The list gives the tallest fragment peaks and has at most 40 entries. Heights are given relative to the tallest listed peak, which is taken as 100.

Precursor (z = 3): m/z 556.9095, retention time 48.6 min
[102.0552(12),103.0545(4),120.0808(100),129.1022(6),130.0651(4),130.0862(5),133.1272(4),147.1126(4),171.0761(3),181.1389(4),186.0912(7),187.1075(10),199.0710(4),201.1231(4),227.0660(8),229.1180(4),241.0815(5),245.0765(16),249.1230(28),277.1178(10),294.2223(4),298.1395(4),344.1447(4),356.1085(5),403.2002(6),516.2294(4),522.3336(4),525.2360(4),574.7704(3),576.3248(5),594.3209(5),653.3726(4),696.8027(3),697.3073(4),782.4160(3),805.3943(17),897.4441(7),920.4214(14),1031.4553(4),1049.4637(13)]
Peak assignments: y1+ +K (147.1126), y4+ +RWS (576.3248), y7+ +GGD (805.3943), y7++ (403.2002), y8+ +D (920.4214), y9+ +E (1049.4637), y9++ (525.2360), y10++ +V (574.7704), y12++ +ED (696.8027), b2+ +FE (277.1178), y1-H2O+ (129.1022), y1-NH3+ (130.0862), y9-H2O+ (1031.4553), y9-H2O++ (516.2294), a2+ (249.1230), internal VE-CO (201.1231), internal ED-H2O (227.0660), internal VE (229.1180), internal ED (245.0765), internal EDV (344.1447), immonium E (102.0552), immonium F (120.0808), y12++ iso1 (697.3073)
Possible peptides:
1) FEEDVEDGGDRWSK	high
Chemical formula: C71H101N19O28
Mass error: +0.2 ppm
Intensity explained: 78%
Cleavages seen: 7 of 13
Organism: Homo sapiens
Order not shown by the fragments: F1-E2, E3-D4, G8-D10, R11-S13

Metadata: Sample species: Homo sapiens. Conditions of this sample: material: T lymphocyte nuclei; extract: TiO2 phosphopeptide enrichment; silac mix: resting vs IL-2 stimulated 5 min. Proteolysis was carried out with trypsin. Acquired with HCD fragmentation.